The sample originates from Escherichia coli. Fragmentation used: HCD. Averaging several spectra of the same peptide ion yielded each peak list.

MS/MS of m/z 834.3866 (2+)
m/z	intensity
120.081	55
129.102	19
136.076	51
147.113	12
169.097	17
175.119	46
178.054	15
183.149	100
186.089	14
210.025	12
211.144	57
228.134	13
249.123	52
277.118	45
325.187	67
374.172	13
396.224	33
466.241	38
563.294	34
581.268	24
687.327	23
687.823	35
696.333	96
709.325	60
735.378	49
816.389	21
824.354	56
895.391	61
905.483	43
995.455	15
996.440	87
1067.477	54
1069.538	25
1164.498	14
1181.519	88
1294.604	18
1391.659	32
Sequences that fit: {"FEPLNATAN[Deamidated]QDYQR": "99%"}
Modifications: deamidation on N9
Chemical formula: C72H106N20O26
Theoretical neutral mass: 1666.7587 Da
Bonds covered: 11 of 13
Order not fixed by the main ion series: F1-E2, Y12-Q13
Annotated peaks:
120.081	55	immonium F
129.102	19	?
136.076	51	immonium Y
147.113	12	?
169.097	17	?
175.119	46	y1
178.054	15	?
183.149	100	PL-CO internal
186.089	14	NA internal
210.025	12	?
211.144	57	PL internal
228.134	13	LN internal
249.123	52	a2
277.118	45	b2
325.187	67	PLN internal
374.172	13	b3
396.224	33	PLNA internal
466.241	38	y3
563.294	34	?
581.268	24	y4
687.327	23	y12-H2O^2+
687.823	35	y12-NH3^2+
696.333	96	y12^2+
709.325	60	y5
735.378	49	?
816.389	21	?
824.354	56	y6
895.391	61	y7
905.483	43	?
995.455	15	?
996.440	87	y8
1067.477	54	y9
1069.538	25	?
1164.498	14	y10-NH3
1181.519	88	y10
1294.604	18	y11
1391.659	32	y12